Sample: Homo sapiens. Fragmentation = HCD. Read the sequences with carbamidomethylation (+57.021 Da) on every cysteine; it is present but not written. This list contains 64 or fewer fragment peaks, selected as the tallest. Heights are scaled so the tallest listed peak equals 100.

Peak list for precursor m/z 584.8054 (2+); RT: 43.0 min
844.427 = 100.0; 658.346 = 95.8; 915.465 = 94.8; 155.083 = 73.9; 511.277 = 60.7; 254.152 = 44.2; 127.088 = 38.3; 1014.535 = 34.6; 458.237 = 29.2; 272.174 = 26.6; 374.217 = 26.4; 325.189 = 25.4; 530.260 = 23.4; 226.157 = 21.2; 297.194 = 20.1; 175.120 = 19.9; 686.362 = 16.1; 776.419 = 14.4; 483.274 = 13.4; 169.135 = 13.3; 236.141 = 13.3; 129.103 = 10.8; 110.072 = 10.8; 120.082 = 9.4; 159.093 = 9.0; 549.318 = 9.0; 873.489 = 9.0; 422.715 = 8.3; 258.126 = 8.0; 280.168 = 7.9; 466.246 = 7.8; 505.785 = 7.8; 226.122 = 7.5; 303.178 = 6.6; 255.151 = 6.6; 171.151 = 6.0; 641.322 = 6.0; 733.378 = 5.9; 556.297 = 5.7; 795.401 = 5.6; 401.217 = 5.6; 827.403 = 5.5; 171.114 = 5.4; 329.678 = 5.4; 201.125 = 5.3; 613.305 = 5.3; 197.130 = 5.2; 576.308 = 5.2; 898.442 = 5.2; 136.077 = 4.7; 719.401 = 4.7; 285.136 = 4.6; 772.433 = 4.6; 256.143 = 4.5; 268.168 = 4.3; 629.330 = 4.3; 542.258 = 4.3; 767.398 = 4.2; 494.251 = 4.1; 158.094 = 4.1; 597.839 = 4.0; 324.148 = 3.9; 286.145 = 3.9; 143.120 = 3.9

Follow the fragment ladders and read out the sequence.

From precursor m/z 584.8054 and charge 2+, the neutral mass comes to 1167.596 Da.

y series, reading in from the C-terminus, initial value water plus a proton (19.018):
y1 175.120: +156.102 = R
y2 303.178: +128.058 = Q
y3 374.217: +71.039 = A
y4 511.277: +137.060 = H
y6 844.427: +333.150 = a gap that could be F + W
y7 915.465: +71.038 = A
y8 1014.535: +99.070 = V
Between the last y ion and the whole peptide (MH+): 154.07 = a gap that could be G + P

b-ion ladder, read starting at the N-terminus, from a single proton (1.007):
b2 155.083: +154.076 = a gap that could be G + P
b3 254.152: +99.069 = V
b4 325.189: +71.037 = A
b ion 795.401: +470.212 = an open gap
Last b ion to MH+ minus water: 355.19 = an open gap

From these steps alone: {154.076}VA{333.150}HAQR.

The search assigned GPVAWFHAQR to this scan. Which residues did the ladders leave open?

- GP: calculated 154.074, observed 154.076
- WF: calculated 333.148, observed 333.150
The whole peptide comes to 1167.594 Da, against 1167.596 measured.

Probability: 0.99
Fragment matches:
110.072	imm(H)
120.082	imm(F)
127.088	a2
143.120	int(VA-CO)
155.083	b2
158.094	y1-NH3
159.093	imm(W)
169.135	int(PV-CO)
171.114	int(VA)
175.120	y1
197.130	int(PV)
226.157	a3
236.141	b3-H2O
254.152	b3
258.126	int(AW)
268.168	int(PVA)
285.136	int(FH)
297.194	a4
303.178	y2
325.189	b4
329.678	y5^2
374.217	y3
422.715	y6^2
458.237	y7^2
494.251	y4-NH3
511.277	y4
542.258	int(AWFH)
556.297	y9^2
641.322	y5-NH3
795.401	b7
827.403	y6-NH3
844.427	y6
898.442	y7-NH3
915.465	y7
1014.535	y8